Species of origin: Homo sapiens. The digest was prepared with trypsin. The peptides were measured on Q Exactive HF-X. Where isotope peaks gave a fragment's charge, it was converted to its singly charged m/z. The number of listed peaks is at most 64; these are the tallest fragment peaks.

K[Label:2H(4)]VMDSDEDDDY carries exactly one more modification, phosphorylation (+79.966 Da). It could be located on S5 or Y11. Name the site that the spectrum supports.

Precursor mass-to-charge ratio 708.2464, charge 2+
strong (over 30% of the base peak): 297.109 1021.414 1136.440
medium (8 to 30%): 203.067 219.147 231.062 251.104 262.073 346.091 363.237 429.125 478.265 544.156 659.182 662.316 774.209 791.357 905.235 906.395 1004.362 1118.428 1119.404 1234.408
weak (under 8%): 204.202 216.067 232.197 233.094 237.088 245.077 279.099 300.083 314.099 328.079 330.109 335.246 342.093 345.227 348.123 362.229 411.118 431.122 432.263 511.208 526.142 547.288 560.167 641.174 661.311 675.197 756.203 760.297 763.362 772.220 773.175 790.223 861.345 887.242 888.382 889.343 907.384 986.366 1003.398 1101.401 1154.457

When tested against y2 at 297.109, b8 at 1004.362 and b10 at 1234.408, the placement at S5 holds and the placement at Y11 does not. The modification resides on S5; written in full, K[Label:2H(4)]VMDS[Phospho]DEDDDY.

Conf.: very strong, 99%
Peak identities: 1136.44 b10-H3PO4, 1021.41 b9-H3PO4, 297.11 y2, 1234.41 b10, 662.32 b6-H3PO4, 363.24 b3, 791.36 b7-H3PO4, 231.06 internal-DD, 478.27 b4, 1004.36 b8, 346.09 internal-DDD, 203.07 internal-DD-CO, 889.34 b7, 760.30 b6, 279.10 y2-H2O, 345.23 b3-H2O, 547.29 b5-H3PO4, 232.20 b2, 245.08 internal-DE, 511.21 b9-H3PO4^2, 204.20 a2, 335.25 a3, 861.35 a7